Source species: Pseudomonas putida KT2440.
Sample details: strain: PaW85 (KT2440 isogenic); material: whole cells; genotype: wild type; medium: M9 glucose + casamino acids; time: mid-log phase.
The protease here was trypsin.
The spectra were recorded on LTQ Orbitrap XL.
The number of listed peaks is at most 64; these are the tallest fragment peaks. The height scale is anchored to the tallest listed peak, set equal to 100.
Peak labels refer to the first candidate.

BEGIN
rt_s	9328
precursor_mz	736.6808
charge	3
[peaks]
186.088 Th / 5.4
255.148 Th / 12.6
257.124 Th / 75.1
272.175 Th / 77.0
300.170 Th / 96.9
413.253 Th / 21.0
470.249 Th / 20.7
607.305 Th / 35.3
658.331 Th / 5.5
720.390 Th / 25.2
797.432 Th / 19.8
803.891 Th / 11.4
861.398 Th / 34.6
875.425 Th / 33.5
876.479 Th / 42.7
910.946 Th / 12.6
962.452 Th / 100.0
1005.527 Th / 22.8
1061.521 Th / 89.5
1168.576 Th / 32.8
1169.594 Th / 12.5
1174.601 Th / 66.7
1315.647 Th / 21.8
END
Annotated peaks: b3 (257.124), y4 (470.249), y5 (607.305), y11 2+ (658.331), y6 (720.390), y13 2+ (803.891), y14 2+ (861.398), y8 (876.479), y15 2+ (910.946), y9 (1005.527), y10 (1168.576), y11 (1315.647)
Proposed peptide: AGQMVDYQFYEGVIHSHAR [secure]
PTMs: none
Molecular formula: C98H142N28O29S
Precursor error: -0.6 ppm
Explained intensity: 39%
Backbone bonds with an ion: 11 of 18
Protein match: Ribonuclease R (rnr, Q88DE6)
Protein's organism: Pseudomonas putida
Probably co-isolated: WLIVSGGDQTELR (2+), giving b2 (300.170), b3 (413.253), y8 (875.425), y9 (962.452), y10 (1061.521), y11 (1174.601)